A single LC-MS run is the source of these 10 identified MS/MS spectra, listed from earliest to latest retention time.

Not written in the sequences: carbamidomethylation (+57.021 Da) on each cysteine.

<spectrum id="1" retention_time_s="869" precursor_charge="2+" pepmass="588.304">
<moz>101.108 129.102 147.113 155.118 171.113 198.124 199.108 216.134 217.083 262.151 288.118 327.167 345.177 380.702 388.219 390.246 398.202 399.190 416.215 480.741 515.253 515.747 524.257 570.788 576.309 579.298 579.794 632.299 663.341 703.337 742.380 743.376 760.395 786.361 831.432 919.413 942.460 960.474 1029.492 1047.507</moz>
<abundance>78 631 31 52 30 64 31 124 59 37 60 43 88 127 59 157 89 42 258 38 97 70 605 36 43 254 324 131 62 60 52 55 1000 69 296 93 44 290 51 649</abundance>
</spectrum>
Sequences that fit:
- KSEAPSGESRK	high, 99%
Calculated monoisotopic mass: 1174.5942 Da
Share of listed intensity explained: 92%
Backbone bonds with an ion: 8 of 10
Labelled peaks:
101.108 → a1+
129.102 → y1-H2O+
147.113 → y1+
198.124 → b2-H2O+
199.108 → b2-NH3+
216.134 → b2+
217.083 → int SE
288.118 → int SEA
327.167 → b3-H2O+
345.177 → b3+
380.702 → y7++
388.219 → a4+
390.246 → y3+
398.202 → b4-H2O+
399.190 → b4-NH3+
416.215 → b4+
480.741 → y9++
515.253 → b10++
515.747 → y10-NH3++
524.257 → y10++
576.309 → y5+
579.298 → precursor-H2O++
579.794 → precursor-NH3++
663.341 → y6+
742.380 → y7-H2O+
760.395 → y7+
786.361 → b8+
831.432 → y8+
942.460 → y9-H2O+
960.474 → y9+
1029.492 → b10+
1047.507 → y10+

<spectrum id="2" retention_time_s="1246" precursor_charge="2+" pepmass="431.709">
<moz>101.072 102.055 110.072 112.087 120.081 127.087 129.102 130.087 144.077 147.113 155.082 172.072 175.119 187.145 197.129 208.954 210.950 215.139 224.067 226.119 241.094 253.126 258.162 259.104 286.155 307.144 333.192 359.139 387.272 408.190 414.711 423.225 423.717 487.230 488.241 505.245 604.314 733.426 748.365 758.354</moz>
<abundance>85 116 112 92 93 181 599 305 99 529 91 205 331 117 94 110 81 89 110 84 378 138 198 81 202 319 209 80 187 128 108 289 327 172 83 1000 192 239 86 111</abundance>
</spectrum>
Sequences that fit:
- NGSVPTCK	high, 99%
Calculated monoisotopic mass: 861.4015 Da
Share of listed intensity explained: 55%
Backbone bonds with an ion: 7 of 7
Labelled peaks:
129.102 → y1-H2O+
130.087 → y1-NH3+
144.077 → a2+
147.113 → y1+
172.072 → b2+
197.129 → int VP
241.094 → b3-H2O+
253.126 → y4++
259.104 → b3+
307.144 → y2+
359.139 → int PTC
408.190 → y3+
487.230 → y4-H2O+
505.245 → y4+
604.314 → y5+
748.365 → y7+

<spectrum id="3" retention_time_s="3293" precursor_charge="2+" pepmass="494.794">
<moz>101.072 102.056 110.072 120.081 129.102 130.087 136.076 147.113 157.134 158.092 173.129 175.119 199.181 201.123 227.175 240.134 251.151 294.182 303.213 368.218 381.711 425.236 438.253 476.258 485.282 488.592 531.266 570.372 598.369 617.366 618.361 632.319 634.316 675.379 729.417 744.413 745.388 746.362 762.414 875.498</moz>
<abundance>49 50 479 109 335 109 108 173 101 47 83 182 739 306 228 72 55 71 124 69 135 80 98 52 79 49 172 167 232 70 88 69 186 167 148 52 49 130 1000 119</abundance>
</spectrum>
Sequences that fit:
- LLSGSLDRK	high, 99%
Calculated monoisotopic mass: 987.5713 Da
Share of listed intensity explained: 57%
Backbone bonds with an ion: 6 of 8
Labelled peaks:
129.102 → y1-H2O+
130.087 → y1-NH3+
147.113 → y1+
173.129 → int LS-CO
199.181 → a2+
201.123 → int LS
227.175 → b2+
303.213 → y2+
381.711 → y7++
438.253 → y8++
618.361 → y5+
675.379 → y6+
744.413 → y7-H2O+
745.388 → y7-NH3+
762.414 → y7+
875.498 → y8+

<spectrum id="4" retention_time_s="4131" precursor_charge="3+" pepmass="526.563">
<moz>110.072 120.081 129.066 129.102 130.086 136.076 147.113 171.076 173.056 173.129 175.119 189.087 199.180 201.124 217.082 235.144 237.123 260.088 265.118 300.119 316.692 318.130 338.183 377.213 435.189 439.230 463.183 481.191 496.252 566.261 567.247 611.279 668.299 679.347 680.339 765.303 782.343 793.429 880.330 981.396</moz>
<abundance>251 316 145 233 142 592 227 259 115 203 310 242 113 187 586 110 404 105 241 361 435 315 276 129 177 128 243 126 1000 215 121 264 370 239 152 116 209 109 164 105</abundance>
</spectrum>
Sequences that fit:
- TDTYVTDNGDGTYR	high, 99%
Calculated monoisotopic mass: 1576.6641 Da
Share of listed intensity explained: 63%
Backbone bonds with an ion: 10 of 13
Labelled peaks:
136.076 → imm Y
173.056 → int GD
173.129 → int VT-CO
175.119 → y1+
189.087 → a2+
201.124 → int VT
217.082 → b2+
237.123 → int TY-CO
265.118 → int TY
300.119 → b3-H2O+
318.130 → b3+
338.183 → y2+
439.230 → y3+
463.183 → b4-H2O+
481.191 → b4+
496.252 → y4+
611.279 → y5+
668.299 → y6+
782.343 → y7+
981.396 → y9-NH3+

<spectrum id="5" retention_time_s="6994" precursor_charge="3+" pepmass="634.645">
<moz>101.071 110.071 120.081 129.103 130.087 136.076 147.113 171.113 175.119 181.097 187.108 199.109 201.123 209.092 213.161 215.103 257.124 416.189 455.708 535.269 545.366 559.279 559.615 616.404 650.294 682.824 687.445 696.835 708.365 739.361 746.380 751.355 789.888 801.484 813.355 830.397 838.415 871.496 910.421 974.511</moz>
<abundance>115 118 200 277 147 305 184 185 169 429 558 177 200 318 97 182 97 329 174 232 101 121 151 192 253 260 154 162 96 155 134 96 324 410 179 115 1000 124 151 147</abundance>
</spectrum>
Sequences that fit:
- EPPTIRPNSPYDLCSR	high, 99%
Calculated monoisotopic mass: 1900.9101 Da
Share of listed intensity explained: 45%
Backbone bonds with an ion: 9 of 15
Labelled peaks:
136.076 → imm Y
175.119 → y1+
199.109 → a2+
209.092 → b2-H2O+
455.708 → y7++
535.269 → y4+
559.279 → y14+++
559.615 → y14+++ 13C
650.294 → y5+
682.824 → y11++
739.361 → y12++
789.888 → y13++
813.355 → y6+
838.415 → y14++
974.511 → b9-H2O+

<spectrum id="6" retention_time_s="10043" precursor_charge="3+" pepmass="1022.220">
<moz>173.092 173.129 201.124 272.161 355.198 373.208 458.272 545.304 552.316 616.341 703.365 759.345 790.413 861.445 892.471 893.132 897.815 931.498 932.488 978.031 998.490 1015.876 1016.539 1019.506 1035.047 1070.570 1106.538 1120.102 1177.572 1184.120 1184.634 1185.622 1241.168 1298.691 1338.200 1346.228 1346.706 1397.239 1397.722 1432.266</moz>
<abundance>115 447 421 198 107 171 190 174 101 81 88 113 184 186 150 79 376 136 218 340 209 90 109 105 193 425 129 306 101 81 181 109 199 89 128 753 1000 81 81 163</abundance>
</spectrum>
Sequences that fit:
- TVATPLNQVANPNSAIFGGARPREEVVQK as its M+1 isotope	fairly high, 90%
Calculated monoisotopic mass: 3062.6261 Da
Share of listed intensity explained: 51%
Backbone bonds with an ion: 9 of 28
Labelled peaks:
173.092 → int AT
173.129 → a2+
201.124 → b2+
272.161 → b3+
355.198 → b4-H2O+
373.208 → b4+
552.316 → int PLNQV
931.498 → y26+++
978.031 → y18++
1015.876 → precursor-H2O+++
1035.047 → y19++
1070.570 → y20++
1120.102 → y21++
1184.120 → y22++
1241.168 → y23++
1346.228 → y25++
1432.266 → y27++

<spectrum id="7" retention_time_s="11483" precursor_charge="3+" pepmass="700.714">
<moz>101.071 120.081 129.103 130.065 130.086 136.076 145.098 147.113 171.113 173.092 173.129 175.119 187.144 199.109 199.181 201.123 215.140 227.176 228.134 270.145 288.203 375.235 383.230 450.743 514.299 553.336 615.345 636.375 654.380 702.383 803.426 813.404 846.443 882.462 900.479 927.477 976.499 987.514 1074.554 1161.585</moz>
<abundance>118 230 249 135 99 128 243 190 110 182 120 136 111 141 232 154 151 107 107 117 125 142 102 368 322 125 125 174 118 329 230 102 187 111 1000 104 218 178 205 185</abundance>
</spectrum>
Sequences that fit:
- TAPTALGITLSSSPTSTPELR	high, 99%
Calculated monoisotopic mass: 2099.1110 Da
Share of listed intensity explained: 65%
Backbone bonds with an ion: 12 of 20
Labelled peaks:
145.098 → a2+
171.113 → int LG
173.092 → b2+
173.129 → int LS-CO
175.119 → y1+
187.144 → int IT-CO
199.109 → int PT
201.123 → int LS
215.140 → int IT
270.145 → b3+
288.203 → y2+
383.230 → int PTAL
450.743 → y8++
514.299 → y4+
553.336 → int PTALGI
615.345 → y5+
702.383 → y6+
803.426 → y7+
882.462 → y8-H2O+
900.479 → y8+
987.514 → y9+
1074.554 → y10+
1161.585 → y11+

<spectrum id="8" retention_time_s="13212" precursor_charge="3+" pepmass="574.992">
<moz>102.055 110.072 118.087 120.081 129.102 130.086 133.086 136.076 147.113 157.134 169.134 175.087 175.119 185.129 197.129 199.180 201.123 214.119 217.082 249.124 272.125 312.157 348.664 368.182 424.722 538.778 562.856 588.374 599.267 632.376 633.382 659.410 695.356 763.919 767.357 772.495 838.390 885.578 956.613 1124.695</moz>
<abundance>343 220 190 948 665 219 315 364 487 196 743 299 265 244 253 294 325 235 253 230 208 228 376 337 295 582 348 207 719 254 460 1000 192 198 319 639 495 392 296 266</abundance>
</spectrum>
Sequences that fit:
- PVDATDPAALIAEALKK	high, 99%
Calculated monoisotopic mass: 1721.9564 Da
Share of listed intensity explained: 59%
Backbone bonds with an ion: 9 of 16
Labelled peaks:
102.055 → imm E
129.102 → y1-H2O+
130.086 → y1-NH3+
147.113 → y1+
157.134 → int AL-CO
169.134 → a2+
185.129 → int AL
197.129 → b2+
217.082 → int TD
272.125 → int AEA
312.157 → b3+
562.856 → y11++
588.374 → y5+
599.267 → b6+
659.410 → y6+
763.919 → y15++
767.357 → b8+
772.495 → y7+
838.390 → b9+
885.578 → y8+
956.613 → y9+
1124.695 → y11+

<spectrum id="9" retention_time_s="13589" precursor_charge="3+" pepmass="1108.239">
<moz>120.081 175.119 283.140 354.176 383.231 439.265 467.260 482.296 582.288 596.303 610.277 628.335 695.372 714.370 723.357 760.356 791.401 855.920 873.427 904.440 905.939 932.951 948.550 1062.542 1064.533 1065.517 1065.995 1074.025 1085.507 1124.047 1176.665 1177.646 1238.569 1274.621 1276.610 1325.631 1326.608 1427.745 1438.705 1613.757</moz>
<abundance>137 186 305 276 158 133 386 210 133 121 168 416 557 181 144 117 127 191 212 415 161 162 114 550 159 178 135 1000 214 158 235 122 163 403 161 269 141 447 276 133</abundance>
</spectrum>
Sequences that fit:
- VEPGQAIPLTAVPGQGPPPGGQPDPELLQFCR	fairly high, 90%
Calculated monoisotopic mass: 3321.6816 Da
Share of listed intensity explained: 61%
Backbone bonds with an ion: 12 of 31
Labelled peaks:
120.081 → imm F
175.119 → y1+
283.140 → int PGQ
354.176 → int PGQA
383.231 → int PLTA
467.260 → int PGQAI
482.296 → int PLTAV
582.288 → b6+
610.277 → y4+
695.372 → b7+
723.357 → y5+
855.920 → y15++
904.440 → y16++
932.951 → y17++
1062.542 → y8+
1065.517 → y20-NH3++
1074.025 → y20++
1176.665 → b12+
1274.621 → y10+
1613.757 → y14+

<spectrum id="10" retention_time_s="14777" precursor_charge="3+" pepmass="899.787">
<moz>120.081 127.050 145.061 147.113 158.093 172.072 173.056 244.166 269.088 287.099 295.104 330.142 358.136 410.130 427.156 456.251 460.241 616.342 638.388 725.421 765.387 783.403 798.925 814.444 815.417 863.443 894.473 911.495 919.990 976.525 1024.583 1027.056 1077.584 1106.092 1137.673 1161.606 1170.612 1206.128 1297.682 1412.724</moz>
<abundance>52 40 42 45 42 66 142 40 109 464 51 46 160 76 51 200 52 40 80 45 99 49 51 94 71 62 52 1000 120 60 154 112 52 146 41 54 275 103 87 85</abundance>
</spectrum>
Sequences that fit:
- [Acetyl]-DGNASGTTLLEALDCILPPTRPTDK	high, 99%
Calculated monoisotopic mass: 2696.3327 Da
Share of listed intensity explained: 56%
Backbone bonds with an ion: 15 of 24
Labelled peaks:
127.050 → int SG-H2O
145.061 → int SG
147.113 → y1+
172.072 → int GN
330.142 → int GNAS
456.251 → y8++
460.241 → y4+
616.342 → y5+
798.925 → y14++
814.444 → y7+
863.443 → y15++
894.473 → y8-NH3+
911.495 → y8+
919.990 → y16++
976.525 → y17++
1024.583 → y9+
1027.056 → y18++
1077.584 → y19++
1106.092 → y20++
1137.673 → y10+
1412.724 → y12+

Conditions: Sample from Homo sapiens. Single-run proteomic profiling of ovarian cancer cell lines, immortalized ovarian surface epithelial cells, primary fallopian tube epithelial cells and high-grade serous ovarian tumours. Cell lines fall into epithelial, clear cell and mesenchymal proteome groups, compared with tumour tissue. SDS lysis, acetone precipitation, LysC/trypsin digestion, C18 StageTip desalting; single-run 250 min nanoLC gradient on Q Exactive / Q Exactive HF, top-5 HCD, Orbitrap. Conditions of this sample: material: cell line; strain: IOSE7675. The digestion used trypsin. For these spectra the fragmentation method was HCD.